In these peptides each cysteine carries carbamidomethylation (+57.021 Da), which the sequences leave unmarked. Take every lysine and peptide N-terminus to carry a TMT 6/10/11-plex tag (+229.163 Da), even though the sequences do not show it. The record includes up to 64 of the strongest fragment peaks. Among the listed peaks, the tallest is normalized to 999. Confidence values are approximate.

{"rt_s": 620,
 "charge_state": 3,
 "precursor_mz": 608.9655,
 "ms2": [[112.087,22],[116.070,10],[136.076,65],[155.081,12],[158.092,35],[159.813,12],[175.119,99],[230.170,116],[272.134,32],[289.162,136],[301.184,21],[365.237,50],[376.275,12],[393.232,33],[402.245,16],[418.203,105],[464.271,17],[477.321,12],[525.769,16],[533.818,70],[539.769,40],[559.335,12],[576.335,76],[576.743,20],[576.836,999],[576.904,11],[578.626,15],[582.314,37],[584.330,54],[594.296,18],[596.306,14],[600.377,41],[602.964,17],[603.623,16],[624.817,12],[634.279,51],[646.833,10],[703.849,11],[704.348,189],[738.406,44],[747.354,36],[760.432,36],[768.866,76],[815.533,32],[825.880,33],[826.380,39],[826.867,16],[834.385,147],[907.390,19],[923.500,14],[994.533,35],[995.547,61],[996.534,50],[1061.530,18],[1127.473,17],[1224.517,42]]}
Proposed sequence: GGTRPGYCITDENR
Probability: 0.99
Precursor mass error: -2.2 ppm | Intensity explained: 40% | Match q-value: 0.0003
Identified fragments: [(175.119, "y1"), (289.162, "y2"), (418.203, "y3"), (634.279, "y5"), (747.354, "y6"), (907.390, "y7"), (1127.473, "y9"), (1224.517, "y10"), (301.184, "b4^2"), (539.769, "b8^2"), (596.306, "b9^2"), (646.833, "b10^2"), (704.348, "b11^2"), (768.866, "b12^2"), (825.880, "b13^2"), (158.092, "y1-NH3"), (272.134, "y2-NH3"), (584.330, "b4-NH3"), (738.406, "b6-NH3"), (602.964, "precursor-H2O^3"), (112.087, "immonium R-NH3"), (136.076, "immonium Y"), (230.170, "cleaved tag"), (826.380, "b13^2 M+1")]

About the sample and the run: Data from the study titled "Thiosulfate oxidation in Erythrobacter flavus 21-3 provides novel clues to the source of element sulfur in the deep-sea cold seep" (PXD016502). The biological source of the sample is Qipengyuania flava. Sample details: strain: 21-3; genome: CP032228; material: cells; genotype: wild type; medium: 2216E marine broth in artificial seawater. Digestion protease: trypsin. Run on Q Exactive Plus, fragmented with HCD.